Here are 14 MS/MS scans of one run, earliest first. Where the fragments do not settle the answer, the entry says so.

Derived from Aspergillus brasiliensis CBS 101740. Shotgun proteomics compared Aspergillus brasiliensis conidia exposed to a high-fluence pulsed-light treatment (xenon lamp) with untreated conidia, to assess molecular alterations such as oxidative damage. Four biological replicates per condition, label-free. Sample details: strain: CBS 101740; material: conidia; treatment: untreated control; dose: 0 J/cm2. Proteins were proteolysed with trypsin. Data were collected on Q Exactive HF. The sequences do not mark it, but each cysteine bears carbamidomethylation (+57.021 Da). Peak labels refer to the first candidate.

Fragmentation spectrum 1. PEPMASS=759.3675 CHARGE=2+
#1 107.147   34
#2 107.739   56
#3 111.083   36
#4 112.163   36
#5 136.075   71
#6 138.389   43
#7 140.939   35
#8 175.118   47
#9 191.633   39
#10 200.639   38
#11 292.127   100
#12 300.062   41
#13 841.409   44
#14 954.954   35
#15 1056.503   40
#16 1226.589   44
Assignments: none
Peptide matches: unassigned
Measured neutral mass: 1516.720 Da

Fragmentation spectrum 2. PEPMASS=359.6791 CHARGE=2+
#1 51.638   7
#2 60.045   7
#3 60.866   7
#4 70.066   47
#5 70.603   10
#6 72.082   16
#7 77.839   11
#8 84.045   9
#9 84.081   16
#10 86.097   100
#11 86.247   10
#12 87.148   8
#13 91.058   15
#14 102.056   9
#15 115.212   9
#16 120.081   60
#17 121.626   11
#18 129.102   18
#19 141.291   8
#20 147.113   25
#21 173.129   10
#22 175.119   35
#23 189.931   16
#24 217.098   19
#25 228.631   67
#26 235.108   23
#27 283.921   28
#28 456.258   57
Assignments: none
Peptide matches: unknown
Measured neutral mass: 717.344 Da

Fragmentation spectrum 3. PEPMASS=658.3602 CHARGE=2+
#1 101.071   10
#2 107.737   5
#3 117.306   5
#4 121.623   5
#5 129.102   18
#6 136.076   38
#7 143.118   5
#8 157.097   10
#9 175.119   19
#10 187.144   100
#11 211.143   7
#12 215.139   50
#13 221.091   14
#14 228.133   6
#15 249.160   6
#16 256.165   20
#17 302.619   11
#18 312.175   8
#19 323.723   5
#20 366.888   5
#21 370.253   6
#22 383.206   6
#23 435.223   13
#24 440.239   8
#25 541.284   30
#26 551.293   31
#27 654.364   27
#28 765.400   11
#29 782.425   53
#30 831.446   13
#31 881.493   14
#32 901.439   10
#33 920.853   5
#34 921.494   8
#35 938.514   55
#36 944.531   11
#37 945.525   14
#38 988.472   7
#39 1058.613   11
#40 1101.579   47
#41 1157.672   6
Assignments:
m/z 175.119: y1
m/z 312.175: y2
m/z 440.239: y3
m/z 541.284: y4
m/z 654.364: y5
m/z 782.425: y6
m/z 881.493: y7
m/z 938.514: y8
m/z 1101.579: y9
m/z 551.293: y9++
m/z 215.139: b2
m/z 435.223: b4
m/z 765.400: y6-NH3
m/z 383.206: y6-NH3++
m/z 921.494: y8-NH3
m/z 187.144: a2
m/z 129.102: int(GV-CO)
m/z 157.097: int(GV)
m/z 221.091: int(YG)
m/z 228.133: int(VQ)
m/z 101.071: Q immonium
m/z 136.076: Y immonium
Peptide matches: {"TLYGVQLTQHR": "confident, 99%"}
Formula: C58H94N18O17 | Error: +1.1 ppm | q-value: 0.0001 | Measured neutral mass: 1314.706 Da | Residues whose order the peaks leave open: T1-L2

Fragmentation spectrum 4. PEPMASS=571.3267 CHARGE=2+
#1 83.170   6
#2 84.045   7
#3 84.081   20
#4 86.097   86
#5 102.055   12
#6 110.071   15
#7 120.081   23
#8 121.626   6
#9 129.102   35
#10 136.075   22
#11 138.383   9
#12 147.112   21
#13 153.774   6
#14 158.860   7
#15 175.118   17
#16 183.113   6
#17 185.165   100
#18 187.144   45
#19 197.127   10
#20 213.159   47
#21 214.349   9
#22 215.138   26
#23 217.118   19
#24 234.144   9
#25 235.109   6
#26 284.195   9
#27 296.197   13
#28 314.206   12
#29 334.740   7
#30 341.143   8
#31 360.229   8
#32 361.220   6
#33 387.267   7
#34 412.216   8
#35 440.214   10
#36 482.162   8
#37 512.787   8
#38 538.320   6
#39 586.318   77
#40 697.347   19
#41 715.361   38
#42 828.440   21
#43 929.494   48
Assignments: none
Peptide matches: none found
Measured neutral mass: 1140.639 Da

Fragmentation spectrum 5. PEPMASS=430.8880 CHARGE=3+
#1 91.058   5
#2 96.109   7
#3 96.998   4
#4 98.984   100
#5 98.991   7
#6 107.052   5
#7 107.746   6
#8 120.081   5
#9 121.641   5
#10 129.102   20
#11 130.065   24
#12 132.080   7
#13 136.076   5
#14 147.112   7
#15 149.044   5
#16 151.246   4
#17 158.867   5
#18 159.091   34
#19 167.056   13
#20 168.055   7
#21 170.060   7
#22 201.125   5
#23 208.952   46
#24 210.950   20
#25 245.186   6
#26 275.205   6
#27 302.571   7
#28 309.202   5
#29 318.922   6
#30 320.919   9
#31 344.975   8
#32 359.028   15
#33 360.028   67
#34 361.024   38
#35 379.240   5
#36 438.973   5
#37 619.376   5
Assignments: none
Peptide matches: no reliable match
Measured neutral mass: 1289.642 Da

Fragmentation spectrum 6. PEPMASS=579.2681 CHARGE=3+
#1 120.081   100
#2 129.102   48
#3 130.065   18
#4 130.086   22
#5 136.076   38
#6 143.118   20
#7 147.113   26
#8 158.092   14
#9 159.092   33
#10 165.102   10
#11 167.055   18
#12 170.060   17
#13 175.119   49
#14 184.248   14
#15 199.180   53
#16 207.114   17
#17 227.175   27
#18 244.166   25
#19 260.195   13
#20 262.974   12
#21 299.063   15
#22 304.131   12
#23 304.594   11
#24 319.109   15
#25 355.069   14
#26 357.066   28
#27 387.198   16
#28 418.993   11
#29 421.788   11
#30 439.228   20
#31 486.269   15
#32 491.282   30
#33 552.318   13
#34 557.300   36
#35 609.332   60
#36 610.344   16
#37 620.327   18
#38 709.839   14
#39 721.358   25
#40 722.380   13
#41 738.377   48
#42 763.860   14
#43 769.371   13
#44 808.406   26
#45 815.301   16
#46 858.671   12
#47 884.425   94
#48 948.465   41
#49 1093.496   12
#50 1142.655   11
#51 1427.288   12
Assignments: none
Peptide matches: unassigned
Measured neutral mass: 1734.782 Da

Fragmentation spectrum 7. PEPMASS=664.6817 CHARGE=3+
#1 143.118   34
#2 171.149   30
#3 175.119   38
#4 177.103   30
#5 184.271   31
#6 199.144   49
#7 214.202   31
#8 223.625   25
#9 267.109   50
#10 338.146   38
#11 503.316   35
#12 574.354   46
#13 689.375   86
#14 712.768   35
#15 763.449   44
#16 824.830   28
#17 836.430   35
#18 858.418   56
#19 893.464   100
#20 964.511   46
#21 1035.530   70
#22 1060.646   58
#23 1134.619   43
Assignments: none
Peptide matches: unidentified
Measured neutral mass: 1991.023 Da

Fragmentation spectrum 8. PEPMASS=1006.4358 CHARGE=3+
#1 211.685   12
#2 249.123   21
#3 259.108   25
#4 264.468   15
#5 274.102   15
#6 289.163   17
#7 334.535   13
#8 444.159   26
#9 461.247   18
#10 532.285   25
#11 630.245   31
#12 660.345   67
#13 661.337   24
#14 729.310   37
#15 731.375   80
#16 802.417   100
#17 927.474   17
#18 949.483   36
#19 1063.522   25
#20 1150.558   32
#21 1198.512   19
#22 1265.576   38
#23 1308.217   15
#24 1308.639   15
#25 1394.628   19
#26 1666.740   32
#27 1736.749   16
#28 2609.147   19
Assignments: none
Peptide matches: unassigned
Measured neutral mass: 3016.286 Da

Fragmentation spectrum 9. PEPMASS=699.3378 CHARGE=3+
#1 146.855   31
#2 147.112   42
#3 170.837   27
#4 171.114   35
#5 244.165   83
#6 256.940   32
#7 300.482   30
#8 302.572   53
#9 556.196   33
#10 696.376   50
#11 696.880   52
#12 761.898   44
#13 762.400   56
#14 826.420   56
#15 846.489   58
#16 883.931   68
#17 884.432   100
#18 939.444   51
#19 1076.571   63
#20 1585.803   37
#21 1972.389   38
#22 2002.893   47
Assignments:
m/z 147.112: y1
m/z 244.165: y2
m/z 846.489: y7
m/z 1076.571: y9
m/z 696.376: y12++
m/z 761.898: y13++
m/z 826.420: y14++
m/z 883.931: y15++
m/z 939.444: y16-NH3++
m/z 556.196: b6-H2O
m/z 171.114: int(LG)
m/z 696.880: y12++ isotope
m/z 762.400: y13++ isotope
m/z 884.432: y15++ isotope
Peptide matches: {"GGSQDEMTTLTEFLGREPK": "fairly confident, 90%"}
Formula: C88H142N24O33S | Error: +1.1 ppm | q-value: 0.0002 | Measured neutral mass: 2094.992 Da | Residues whose order the peaks leave open: G1-Q4, T8-L10, T11-E12, F13-E17

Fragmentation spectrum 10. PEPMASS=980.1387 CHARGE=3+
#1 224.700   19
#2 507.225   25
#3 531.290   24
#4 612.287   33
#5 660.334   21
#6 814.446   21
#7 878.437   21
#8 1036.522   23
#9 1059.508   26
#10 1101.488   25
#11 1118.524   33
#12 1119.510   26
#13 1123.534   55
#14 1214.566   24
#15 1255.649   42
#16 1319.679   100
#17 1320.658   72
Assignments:
m/z 531.290: y4
m/z 878.437: y7
m/z 1036.522: y9
m/z 1123.534: y10
m/z 1319.679: y12
m/z 660.334: y12++
m/z 507.225: b4
m/z 1118.524: b10
m/z 814.446: y7-CH4SO
m/z 1101.488: b10-NH3
m/z 1214.566: b11-NH3
Peptide matches: {"YNQTPTDGIQIQEMPVSSAIM[Oxidation]SPWTK": "fairly confident, 90%"}
Formula: C128H200N32O43S2 | Error: +1.8 ppm | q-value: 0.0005 | Measured neutral mass: 2937.394 Da | Residues whose order the peaks leave open: Y1-T4, P5-Q10, I11-M14, P15-V16, S18-A19, I20-S22, P23-K26

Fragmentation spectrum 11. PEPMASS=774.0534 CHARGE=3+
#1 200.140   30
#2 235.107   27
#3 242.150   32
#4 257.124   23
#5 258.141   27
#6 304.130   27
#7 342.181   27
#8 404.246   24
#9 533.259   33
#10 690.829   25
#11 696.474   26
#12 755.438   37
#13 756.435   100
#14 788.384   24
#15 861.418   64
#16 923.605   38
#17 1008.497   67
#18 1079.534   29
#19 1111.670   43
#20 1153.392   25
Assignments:
m/z 533.259: y5
m/z 861.418: y8
m/z 1008.497: y9
m/z 1079.534: y10
m/z 258.141: y2-H2O
Peptide matches: {"TATGAEPMILQQAFSLQDAAEK": "tentative, 60%"}
Measured neutral mass: 2319.138 Da

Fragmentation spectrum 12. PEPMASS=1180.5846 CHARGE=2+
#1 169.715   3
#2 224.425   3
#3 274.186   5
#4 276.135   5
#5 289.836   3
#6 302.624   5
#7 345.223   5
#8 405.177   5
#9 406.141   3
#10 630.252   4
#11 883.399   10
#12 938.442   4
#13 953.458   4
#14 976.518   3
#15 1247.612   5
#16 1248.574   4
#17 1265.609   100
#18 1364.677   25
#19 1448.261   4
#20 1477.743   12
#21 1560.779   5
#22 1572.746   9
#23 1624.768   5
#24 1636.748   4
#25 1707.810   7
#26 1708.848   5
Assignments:
m/z 345.223: y3
m/z 953.458: y9
m/z 1265.609: y12
m/z 1364.677: y13
m/z 1477.743: y14
m/z 1624.768: y15
m/z 883.399: b7
m/z 1247.612: y12-H2O
m/z 1248.574: y12-NH3
m/z 276.135: int(FQ)
m/z 405.177: int(FQE)
Peptide matches: {"LAFQEFM[Oxidation]IVPNTASSFSEGLR": "fairly confident, 90%"}
Formula: C106H162N26O33S | Error: +1.2 ppm | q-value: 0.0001 | Measured neutral mass: 2359.155 Da | Residues whose order the peaks leave open: L1-F6, P10-T12, A13-E18, G19-R21

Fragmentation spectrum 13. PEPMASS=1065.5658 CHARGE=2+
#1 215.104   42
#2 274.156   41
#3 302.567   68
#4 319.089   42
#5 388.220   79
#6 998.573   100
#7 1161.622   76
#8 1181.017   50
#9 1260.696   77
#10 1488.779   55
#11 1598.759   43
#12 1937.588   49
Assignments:
m/z 388.220: y4
m/z 998.573: y9
m/z 1161.622: y10
m/z 1260.696: y11
m/z 215.104: b2
Peptide matches: {"DVLDQAEVVYPWLLTPGSK": "fairly confident, 90%"}
Formula: C99H152N22O30 | Error: +5.9 ppm | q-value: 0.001 | Measured neutral mass: 2129.117 Da | Residues whose order the peaks leave open: D1-V2, L3-V8, P11-T15, P16-K19

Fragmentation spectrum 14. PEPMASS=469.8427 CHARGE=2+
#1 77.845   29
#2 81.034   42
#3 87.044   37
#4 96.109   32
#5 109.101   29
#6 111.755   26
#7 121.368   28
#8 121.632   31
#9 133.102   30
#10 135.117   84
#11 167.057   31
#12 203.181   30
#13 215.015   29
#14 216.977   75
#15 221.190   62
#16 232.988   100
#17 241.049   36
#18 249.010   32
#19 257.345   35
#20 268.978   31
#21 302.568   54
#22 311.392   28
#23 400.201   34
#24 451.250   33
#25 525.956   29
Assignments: none
Peptide matches: unassigned
Measured neutral mass: 937.671 Da